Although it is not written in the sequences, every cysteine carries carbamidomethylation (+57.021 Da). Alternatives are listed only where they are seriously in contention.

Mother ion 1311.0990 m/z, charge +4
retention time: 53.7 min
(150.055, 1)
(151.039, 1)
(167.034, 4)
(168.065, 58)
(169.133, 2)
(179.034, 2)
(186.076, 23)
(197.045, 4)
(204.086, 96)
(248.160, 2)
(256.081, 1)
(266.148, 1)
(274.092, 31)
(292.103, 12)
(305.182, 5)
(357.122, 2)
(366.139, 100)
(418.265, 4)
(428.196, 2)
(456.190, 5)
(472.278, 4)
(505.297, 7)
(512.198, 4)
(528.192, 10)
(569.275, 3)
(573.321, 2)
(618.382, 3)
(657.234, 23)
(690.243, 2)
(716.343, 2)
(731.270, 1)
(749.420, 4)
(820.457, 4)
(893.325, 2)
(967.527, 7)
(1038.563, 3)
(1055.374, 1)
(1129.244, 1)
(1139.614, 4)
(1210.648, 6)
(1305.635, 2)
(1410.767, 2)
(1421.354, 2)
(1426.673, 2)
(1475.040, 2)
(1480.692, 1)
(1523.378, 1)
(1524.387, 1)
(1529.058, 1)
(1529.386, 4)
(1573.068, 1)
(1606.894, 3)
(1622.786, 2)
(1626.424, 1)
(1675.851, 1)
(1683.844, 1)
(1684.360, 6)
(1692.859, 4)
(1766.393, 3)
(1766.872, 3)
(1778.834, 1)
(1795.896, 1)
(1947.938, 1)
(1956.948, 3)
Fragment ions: none
What it could be: unknown

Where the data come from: Experimental condition: material: plasma. Cleaved with trypsin. Ions fragmented via HCD.